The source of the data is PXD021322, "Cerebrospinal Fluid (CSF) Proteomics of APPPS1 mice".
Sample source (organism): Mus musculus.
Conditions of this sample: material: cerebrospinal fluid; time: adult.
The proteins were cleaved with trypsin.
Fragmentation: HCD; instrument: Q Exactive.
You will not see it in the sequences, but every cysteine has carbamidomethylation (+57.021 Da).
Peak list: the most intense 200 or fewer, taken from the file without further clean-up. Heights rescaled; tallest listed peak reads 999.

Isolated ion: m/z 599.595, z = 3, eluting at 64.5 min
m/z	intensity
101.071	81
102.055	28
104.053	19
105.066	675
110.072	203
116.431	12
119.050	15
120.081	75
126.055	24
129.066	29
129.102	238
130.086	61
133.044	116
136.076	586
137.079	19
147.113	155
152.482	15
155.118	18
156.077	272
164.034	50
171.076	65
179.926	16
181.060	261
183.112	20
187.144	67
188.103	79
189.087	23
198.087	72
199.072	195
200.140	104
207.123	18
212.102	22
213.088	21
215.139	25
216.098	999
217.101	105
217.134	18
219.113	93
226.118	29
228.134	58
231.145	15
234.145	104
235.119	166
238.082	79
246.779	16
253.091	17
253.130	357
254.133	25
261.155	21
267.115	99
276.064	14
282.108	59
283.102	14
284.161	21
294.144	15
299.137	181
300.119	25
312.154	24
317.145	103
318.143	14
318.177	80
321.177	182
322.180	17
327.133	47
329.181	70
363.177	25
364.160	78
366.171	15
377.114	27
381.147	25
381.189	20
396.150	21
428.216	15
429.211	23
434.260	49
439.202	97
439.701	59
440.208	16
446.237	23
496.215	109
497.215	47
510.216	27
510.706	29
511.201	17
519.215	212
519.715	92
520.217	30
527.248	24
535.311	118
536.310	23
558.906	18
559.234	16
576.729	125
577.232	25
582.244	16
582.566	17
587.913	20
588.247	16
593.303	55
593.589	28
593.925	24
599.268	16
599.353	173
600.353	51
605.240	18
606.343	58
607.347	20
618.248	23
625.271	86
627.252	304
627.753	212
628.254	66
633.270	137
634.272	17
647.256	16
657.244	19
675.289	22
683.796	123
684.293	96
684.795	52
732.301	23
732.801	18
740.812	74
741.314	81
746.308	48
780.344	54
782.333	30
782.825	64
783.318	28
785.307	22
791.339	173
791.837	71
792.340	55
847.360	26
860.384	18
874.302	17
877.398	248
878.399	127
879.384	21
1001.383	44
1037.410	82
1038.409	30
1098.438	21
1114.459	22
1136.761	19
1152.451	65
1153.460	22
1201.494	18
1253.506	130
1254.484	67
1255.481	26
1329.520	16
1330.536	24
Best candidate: SQTNLTDCPFHDQPH 0.99
Chemical formula: C75H109N23O27S
Calculated monoisotopic mass: 1795.7584 Da
Intensity explained: 59%
Bonds covered: 13 of 14
Source protein: Cystatin-C (Cst3, P21460)
Location: 96-110
Measured neutral mass: 1795.763 Da
Stretches of unproven order: S1-Q2
Peak annotations:
* 156.077 = y1
* 253.130 = y2
* 381.189 = y3
* 496.215 = y4
* 633.270 = y5
* 780.344 = y6
* 877.398 = y7
* 439.202 = y7++
* 519.215 = y8++
* 1152.451 = y9
* 576.729 = y9++
* 1253.506 = y10
* 627.252 = y10++
* 683.796 = y11++
* 740.812 = y12++
* 791.339 = y13++
* 216.098 = b2
* 317.145 = b3
* 235.119 = y2-H2O
* 363.177 = y3-H2O
* 364.160 = y3-NH3
* 510.216 = y8-H2O++
* 510.706 = y8-NH3++
* 618.248 = y10-H2O++
* 675.289 = y11-NH3++
* 732.301 = y12-NH3++
* 782.333 = y13-H2O++
* 782.825 = y13-NH3++
* 198.087 = b2-H2O
* 199.072 = b2-NH3
* 299.137 = b3-H2O
* 300.119 = b3-NH3
* 527.248 = b5-NH3
* 188.103 = a2
* 593.589 = parent-H2O+++
* 187.144 = int. LT-CO
* 200.140 = int. NL-CO
* 215.139 = int. LT
* 226.118 = int. QP
* 228.134 = int. NL
* 253.091 = int. HD
* 276.064 = int. DC
* 329.181 = int. TNL
* 377.114 = int. TDC
* 497.215 = int. PFHD
* 625.271 = int. PFHDQ
* 101.071 = imm(Q)
* 110.072 = imm(H)
* 120.081 = imm(F)
* 133.044 = imm(C(cam))
* 217.101 = b2 13C
* 254.133 = y2 13C
* 439.701 = y7++ 13C
* 519.715 = y8++ 13C
* 520.217 = y8++ 13C2
* 577.232 = y9++ 13C
* 593.925 = parent-H2O+++ 13C
* 627.753 = y10++ 13C
* 628.254 = y10++ 13C2
* 634.272 = y5 13C
* 684.293 = y11++ 13C
* 684.795 = y11++ 13C2
* 732.801 = y12-NH3++ 13C
* 741.314 = y12++ 13C
* 791.837 = y13++ 13C
* 792.340 = y13++ 13C2
* 878.399 = y7 13C
* 1153.460 = y9 13C